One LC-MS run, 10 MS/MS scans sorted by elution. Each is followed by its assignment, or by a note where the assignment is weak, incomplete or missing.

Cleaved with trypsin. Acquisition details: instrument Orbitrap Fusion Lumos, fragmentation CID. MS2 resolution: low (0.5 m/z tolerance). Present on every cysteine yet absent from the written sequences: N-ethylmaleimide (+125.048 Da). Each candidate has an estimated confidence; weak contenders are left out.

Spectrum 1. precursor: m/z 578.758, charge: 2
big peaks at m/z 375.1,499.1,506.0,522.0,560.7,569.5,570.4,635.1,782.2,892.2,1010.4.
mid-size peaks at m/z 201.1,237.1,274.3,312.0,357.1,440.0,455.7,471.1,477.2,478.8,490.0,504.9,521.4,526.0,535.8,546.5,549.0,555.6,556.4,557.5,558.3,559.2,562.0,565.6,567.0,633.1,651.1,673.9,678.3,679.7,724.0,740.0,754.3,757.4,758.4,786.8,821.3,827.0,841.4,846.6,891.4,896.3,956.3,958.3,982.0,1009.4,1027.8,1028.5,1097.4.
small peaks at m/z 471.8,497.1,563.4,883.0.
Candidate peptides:
- RYGEEFCK (prob. 60%)
Peak assignments: 357.1 y2-H2O, 375.1 y2, 506.0 b4, 522.0 y3, 569.5 p-H2O 2+, 633.1 y4-H2O, 635.1 b5, 651.1 y4, 782.2 b6, 1010.4 b7

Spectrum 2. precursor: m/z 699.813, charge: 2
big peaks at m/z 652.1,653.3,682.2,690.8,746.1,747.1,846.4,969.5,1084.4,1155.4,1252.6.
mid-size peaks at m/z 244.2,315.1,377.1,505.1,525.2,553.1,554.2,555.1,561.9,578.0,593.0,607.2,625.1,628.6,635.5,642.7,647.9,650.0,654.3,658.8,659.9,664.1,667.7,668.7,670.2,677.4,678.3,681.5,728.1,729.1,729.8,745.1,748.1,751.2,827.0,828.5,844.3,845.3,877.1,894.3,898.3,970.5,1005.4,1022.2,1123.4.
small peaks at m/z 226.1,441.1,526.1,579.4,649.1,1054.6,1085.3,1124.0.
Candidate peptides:
- NEADAM[Oxidation]VFQTEK (prob. 99%)
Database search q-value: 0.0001
Peak assignments: 226.1 b2-H2O, 244.2 b2, 315.1 b3, 377.1 y3, 505.1 y4, 642.7 y11 2+, 652.1 y5, 690.8 p-H2O 2+, 751.2 y6, 894.3 b8, 898.3 y7, 969.5 y8, 970.5 y8 13C, 1005.4 b9-NH3, 1022.2 b9, 1084.4 y9, 1085.3 y9 13C, 1123.4 b10, 1155.4 y10, 1252.6 b11

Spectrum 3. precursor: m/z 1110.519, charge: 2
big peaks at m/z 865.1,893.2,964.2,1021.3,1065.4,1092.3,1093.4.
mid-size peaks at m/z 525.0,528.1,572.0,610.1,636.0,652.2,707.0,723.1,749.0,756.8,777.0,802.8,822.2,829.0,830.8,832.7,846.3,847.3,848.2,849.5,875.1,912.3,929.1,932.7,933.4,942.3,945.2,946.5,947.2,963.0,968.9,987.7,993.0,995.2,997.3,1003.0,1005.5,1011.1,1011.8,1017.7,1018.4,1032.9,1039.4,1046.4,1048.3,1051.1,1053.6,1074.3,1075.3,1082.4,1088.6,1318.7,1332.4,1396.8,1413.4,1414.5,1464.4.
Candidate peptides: unidentified

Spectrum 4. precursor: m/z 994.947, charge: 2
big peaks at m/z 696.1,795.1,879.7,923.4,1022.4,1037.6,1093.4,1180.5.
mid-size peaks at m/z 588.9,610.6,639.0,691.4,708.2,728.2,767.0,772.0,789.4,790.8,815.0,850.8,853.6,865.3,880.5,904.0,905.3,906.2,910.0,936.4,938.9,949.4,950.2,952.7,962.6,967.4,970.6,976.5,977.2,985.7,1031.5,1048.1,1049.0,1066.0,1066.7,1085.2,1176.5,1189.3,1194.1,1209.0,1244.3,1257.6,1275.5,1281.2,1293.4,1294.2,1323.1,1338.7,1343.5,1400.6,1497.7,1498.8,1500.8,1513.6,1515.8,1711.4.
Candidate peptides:
- TEENDGYSAVQVGFVDMK (prob. 99%)
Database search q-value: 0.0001
Peak assignments: 639.0 y5, 696.1 y6, 795.1 y7, 879.7 y16 2+, 905.3 y8-H2O, 923.4 y8, 950.2 b9-NH3, 967.4 b9, 1022.4 y9, 1093.4 y10, 1176.5 b11-H2O, 1180.5 y11, 1275.5 b12-H2O, 1293.4 b12, 1343.5 y12, 1400.6 y13, 1497.7 b14 or y14-H2O, 1515.8 y14

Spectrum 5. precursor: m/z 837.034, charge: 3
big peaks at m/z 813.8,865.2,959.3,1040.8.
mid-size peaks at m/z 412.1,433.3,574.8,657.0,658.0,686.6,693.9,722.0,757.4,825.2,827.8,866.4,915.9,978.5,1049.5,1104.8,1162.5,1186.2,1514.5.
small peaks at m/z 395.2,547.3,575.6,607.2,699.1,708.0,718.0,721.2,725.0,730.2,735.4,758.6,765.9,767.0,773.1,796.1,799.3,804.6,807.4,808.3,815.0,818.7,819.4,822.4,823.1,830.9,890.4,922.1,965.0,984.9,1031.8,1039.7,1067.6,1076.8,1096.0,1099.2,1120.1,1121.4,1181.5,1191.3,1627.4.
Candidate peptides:
- QGDQYSCMVGHEALPMNFTQK (prob. 99%)
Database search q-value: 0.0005
Peak assignments: 412.1 b4-NH3, 433.3 y7 2+ or y11-H2O 3+, 686.6 y12 2+, 722.0 b12-H2O 2+, 757.4 b13-H2O 2+, 813.8 b14-H2O 2+, 865.2 y7, 915.9 y15 2+, 959.3 y16 2+, 978.5 y8, 984.9 b17-H2O 2+, 1040.8 y17 2+, 1049.5 y9, 1067.6 b18 2+, 1104.8 y18 2+, 1162.5 y19 2+, 1191.3 y20 2+, 1514.5 b13-NH3

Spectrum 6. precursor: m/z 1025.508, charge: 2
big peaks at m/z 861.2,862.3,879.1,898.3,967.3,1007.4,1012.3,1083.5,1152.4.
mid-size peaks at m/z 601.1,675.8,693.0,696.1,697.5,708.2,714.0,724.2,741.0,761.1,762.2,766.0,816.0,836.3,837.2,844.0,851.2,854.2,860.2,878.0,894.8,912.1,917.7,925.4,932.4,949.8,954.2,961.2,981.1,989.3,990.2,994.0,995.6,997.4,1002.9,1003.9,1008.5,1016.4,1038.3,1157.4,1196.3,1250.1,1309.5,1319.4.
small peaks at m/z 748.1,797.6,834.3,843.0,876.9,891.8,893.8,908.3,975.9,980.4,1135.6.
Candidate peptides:
- AIEIANELLANPNM[Oxidation]ETYK (prob. 90%)
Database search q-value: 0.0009
Peak assignments: 724.2 b7-NH3, 836.3 b8-H2O, 837.2 b8-NH3, 854.2 b8, 898.3 y7, 967.3 b9, 1012.3 y8, 1016.4 p-H2O 2+, 1038.3 b10, 1083.5 y9, 1135.6 b11-NH3, 1152.4 b11, 1196.3 y10, 1309.5 y11

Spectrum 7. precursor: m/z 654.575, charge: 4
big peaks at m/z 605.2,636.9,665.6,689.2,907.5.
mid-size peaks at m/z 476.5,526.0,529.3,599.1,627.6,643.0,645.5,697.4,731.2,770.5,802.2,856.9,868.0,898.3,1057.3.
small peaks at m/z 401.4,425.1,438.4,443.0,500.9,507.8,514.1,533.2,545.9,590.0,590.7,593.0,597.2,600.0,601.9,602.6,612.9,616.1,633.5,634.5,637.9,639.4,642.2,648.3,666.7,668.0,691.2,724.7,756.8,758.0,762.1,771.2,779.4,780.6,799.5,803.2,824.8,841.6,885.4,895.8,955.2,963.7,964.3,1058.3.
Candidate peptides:
- FIRDTEAHFNVPLGDTLYTYDK (prob. 98%)
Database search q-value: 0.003
Peak assignments: 425.1 y3, 476.5 b12 3+ or b8-H2O 2+, 526.0 y4, 605.2 b16 3+ or a5, 643.0 b17 3+ or y11 2+, 665.6 b11 2+, 689.2 y5, 697.4 b18 3+, 731.2 b19 3+, 802.2 y6, 803.2 y6 13C, 856.9 b15 2+, 885.4 y7-H2O, 898.3 b16-H2O 2+, 907.5 b16 2+, 1057.3 y9-H2O, 1058.3 y9-H2O 13C

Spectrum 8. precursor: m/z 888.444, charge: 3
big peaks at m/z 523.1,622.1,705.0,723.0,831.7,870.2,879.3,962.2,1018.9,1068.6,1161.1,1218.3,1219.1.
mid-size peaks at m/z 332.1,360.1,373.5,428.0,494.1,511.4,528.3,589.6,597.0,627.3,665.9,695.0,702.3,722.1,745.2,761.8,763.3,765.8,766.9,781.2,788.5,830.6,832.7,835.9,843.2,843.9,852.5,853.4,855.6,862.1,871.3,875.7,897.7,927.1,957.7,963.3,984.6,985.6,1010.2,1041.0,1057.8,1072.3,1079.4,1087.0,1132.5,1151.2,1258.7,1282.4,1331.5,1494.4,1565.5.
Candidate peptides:
- VQDGQVLEAGDELTEGSVNPHDILK (prob. 99%)
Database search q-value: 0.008
Peak assignments: 373.5 y3, 528.3 b5, 627.3 b6, 852.5 b8-NH3, 1018.9 y19 2+, 1068.6 y20 2+, 1132.5 y21 2+, 1161.1 y22 2+, 1218.3 y23 2+

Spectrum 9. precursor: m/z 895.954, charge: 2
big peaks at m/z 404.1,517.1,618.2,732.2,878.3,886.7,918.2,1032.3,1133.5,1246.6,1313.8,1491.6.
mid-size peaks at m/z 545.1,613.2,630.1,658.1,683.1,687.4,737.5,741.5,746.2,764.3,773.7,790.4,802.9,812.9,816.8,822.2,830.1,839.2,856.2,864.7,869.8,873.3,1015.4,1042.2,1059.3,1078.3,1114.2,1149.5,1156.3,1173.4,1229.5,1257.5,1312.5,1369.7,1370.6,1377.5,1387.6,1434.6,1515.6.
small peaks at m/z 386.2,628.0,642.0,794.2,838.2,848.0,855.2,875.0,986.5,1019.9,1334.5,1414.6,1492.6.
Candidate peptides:
- WLGGMLTNWNTIQTR (prob. 99%)
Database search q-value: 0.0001
Peak assignments: 404.1 y3, 517.1 y4, 545.1 b5, 618.2 y5, 630.1 a6, 658.1 b6, 732.2 y6, 746.2 y13 2+, 802.9 y14 2+, 855.2 b8-H2O, 856.2 b8-NH3, 873.3 b8, 886.7 p-H2O 2+, 918.2 y7, 1032.3 y8, 1042.2 b9-NH3, 1059.3 b9, 1133.5 y9, 1156.3 b10-NH3, 1173.4 b10, 1229.5 y10-NH3, 1246.6 y10, 1377.5 y11, 1387.6 b12, 1434.6 y12, 1491.6 y13, 1492.6 y13 13C, 1515.6 b13

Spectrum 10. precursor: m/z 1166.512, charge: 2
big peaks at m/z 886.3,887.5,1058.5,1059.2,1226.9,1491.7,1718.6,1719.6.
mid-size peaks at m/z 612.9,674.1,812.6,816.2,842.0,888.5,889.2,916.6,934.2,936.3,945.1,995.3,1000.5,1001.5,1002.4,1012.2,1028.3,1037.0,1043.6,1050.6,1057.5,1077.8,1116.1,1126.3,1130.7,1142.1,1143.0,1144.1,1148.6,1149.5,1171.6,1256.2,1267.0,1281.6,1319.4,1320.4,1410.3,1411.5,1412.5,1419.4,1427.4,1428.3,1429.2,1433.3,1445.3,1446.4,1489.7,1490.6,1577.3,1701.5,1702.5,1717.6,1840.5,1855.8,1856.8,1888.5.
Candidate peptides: no confident match